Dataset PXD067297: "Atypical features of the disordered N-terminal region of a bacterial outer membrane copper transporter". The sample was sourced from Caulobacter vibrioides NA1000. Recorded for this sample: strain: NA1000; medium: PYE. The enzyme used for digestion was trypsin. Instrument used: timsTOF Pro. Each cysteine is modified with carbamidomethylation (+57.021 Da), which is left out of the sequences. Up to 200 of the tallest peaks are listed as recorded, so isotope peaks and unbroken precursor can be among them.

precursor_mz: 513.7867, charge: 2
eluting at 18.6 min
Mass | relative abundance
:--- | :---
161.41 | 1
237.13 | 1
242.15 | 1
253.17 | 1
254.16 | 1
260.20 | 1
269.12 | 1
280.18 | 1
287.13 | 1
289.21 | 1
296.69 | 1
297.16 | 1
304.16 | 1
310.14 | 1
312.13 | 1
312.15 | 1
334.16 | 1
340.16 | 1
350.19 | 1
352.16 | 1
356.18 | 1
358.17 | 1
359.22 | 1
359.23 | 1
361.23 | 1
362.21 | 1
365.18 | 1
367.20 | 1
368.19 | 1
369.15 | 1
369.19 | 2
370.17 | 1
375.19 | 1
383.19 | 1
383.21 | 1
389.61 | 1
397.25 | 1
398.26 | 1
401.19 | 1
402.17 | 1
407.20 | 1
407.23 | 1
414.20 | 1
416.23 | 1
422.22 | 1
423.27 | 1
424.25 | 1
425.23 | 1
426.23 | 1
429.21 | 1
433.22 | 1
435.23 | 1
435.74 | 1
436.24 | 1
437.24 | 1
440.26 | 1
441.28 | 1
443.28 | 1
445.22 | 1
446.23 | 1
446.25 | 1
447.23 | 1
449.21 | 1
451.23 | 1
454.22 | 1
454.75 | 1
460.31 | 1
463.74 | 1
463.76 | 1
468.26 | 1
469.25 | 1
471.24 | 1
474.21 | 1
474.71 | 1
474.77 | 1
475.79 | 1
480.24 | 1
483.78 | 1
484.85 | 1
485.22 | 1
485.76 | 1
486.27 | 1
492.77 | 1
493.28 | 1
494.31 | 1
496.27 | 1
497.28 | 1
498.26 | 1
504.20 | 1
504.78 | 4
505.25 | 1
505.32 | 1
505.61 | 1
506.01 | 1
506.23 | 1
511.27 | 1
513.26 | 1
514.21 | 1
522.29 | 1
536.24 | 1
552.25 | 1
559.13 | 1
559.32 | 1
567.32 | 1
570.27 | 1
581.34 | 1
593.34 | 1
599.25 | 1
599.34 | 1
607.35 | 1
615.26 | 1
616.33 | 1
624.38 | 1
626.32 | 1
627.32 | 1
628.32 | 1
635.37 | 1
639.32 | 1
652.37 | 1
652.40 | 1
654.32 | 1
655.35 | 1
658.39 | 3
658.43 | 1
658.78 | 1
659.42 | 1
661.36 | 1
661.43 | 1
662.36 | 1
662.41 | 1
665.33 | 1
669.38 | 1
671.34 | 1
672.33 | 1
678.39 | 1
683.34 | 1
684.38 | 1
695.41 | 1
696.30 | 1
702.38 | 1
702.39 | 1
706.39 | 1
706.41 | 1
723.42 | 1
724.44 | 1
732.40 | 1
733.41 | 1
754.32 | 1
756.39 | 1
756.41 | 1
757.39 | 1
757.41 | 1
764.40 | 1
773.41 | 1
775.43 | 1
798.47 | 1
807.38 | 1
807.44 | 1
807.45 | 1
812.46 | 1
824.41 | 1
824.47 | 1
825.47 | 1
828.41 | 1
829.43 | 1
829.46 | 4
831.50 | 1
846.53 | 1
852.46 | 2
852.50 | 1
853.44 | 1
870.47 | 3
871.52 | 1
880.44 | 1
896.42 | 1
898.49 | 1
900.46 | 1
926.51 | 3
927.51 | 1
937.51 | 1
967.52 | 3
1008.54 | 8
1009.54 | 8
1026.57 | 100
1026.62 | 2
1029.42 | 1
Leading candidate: RPDVLAAER, probability 0.90
Mods: none
Chemical formula: C43H75N15O14
Theoretical neutral mass: 1025.5618 Da
Precursor mass error: -2.9 ppm
Matched intensity: 70%
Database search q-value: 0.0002
Source protein: Outer membrane efflux protein (CCNA_00849, A0A0H3C7Y7)
Location: 286-294
Measured neutral mass: 1025.559 Da
Labelled peaks:
| m/z | ion |
|---|---|
| 304.16 | y2 |
| 375.19 | y3 |
| 446.23 | y4 |
| 559.32 | y5 |
| 658.39 | y6 |
| 773.41 | y7 |
| 870.47 | y8 |
| 435.74 | y8²⁺ |
| 254.16 | b2 |
| 369.19 | b3 |
| 468.26 | b4 |
| 581.34 | b5 |
| 652.37 | b6 |
| 723.42 | b7 |
| 362.21 | b7²⁺ |
| 852.46 | b8 |
| 287.13 | y2-NH3 |
| 358.17 | y3-NH3 |
| 429.21 | y4-NH3 |
| 756.39 | y7-NH3 |
| 853.44 | y8-NH3 |
| 237.13 | b2-NH3 |
| 352.16 | b3-NH3 |
| 451.23 | b4-NH3 |
| 706.39 | b7-NH3 |
| 440.26 | a4 |
| 624.38 | a6 |
| 504.78 | precursor-H2O²⁺ |
| 1026.57 | precursor |
| 757.39 | y7-NH3 13C |
Probable co-eluting peptide: TPPATHYLK, charge 2, m/z 514.28; its peaks: b4 367.20, y6 732.40, y7 829.46, y8 926.51